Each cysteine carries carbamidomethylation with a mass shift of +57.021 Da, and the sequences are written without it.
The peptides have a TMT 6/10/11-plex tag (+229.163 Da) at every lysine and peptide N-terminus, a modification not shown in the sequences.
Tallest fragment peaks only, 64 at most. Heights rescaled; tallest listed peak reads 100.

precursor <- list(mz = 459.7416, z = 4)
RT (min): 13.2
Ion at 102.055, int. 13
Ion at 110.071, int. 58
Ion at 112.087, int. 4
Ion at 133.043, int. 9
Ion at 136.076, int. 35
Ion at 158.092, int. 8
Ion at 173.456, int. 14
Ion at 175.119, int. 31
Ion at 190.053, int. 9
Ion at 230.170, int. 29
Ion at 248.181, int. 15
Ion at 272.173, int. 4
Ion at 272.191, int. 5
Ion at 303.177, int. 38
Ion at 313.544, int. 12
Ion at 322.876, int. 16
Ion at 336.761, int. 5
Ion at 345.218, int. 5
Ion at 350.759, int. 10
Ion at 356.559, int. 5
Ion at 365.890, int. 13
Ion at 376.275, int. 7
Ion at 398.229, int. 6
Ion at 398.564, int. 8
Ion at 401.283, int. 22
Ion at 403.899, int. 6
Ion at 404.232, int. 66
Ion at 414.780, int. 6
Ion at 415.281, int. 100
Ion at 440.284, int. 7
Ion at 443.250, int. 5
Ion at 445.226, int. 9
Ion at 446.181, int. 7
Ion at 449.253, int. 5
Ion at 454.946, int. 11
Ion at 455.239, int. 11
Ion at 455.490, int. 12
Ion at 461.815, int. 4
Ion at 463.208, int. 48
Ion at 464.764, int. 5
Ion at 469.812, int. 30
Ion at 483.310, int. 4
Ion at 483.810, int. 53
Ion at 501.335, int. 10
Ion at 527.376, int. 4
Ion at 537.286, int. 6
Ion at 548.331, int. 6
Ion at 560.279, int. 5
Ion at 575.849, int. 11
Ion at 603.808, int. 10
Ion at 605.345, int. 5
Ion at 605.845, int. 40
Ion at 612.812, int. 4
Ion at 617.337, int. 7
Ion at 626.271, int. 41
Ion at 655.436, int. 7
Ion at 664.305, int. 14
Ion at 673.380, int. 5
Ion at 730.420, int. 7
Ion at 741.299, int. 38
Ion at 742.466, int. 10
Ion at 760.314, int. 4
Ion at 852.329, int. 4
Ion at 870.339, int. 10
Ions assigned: 175.119 (y1 +R); 303.177 (y3 +GA); 463.208 (y4 +C); 626.271 (y5 +Y); 741.299 (y6 +D); 870.339 (y7 +E); 350.759 (b2^2+ +LK); 415.281 (b3^2+ +E); 483.810 (b4^2+ +H); 322.876 (b4^3+); 548.331 (b5^2+ +E); 365.890 (b5^3+); 605.845 (b6^2+ +D); 404.232 (b6^3+); 158.092 (y1-NH3); 446.181 (y4-NH3); 852.329 (y7-H2O); 455.239 (parent-H2O^4+); 455.490 (parent-NH3^4+); 102.055 (Imm-E); 110.071 (Imm-H); 112.087 (Imm-R-NH3); 133.043 (Imm-C(cam)); 136.076 (Imm-Y); 230.170 (cleaved tag)
Call: LKEHEDYCGAR, 99%
Modifications: only the fixed ones; Molecular formula: C73[13C]8H128N20[15N]2O24S; Precursor error: -1.6 ppm; Cleavages seen: 8 of 10; Source protein: TRAF-type zinc finger domain-containing protein 1 (TRAFD1, O14545); Species: Homo sapiens; Precursor neutral mass: 1834.937 Da

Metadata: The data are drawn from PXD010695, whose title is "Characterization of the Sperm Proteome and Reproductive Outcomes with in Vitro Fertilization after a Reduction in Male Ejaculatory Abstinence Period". Sampled organism(s): Homo sapiens. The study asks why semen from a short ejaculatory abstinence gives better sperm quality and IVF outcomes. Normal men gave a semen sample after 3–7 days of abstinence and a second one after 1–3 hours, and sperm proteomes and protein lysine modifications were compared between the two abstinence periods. Conditions of this sample: material: sperm from semen; clinical group: normal. Protein cleavage by trypsin. Instrument: Orbitrap Fusion (fragmentation by HCD).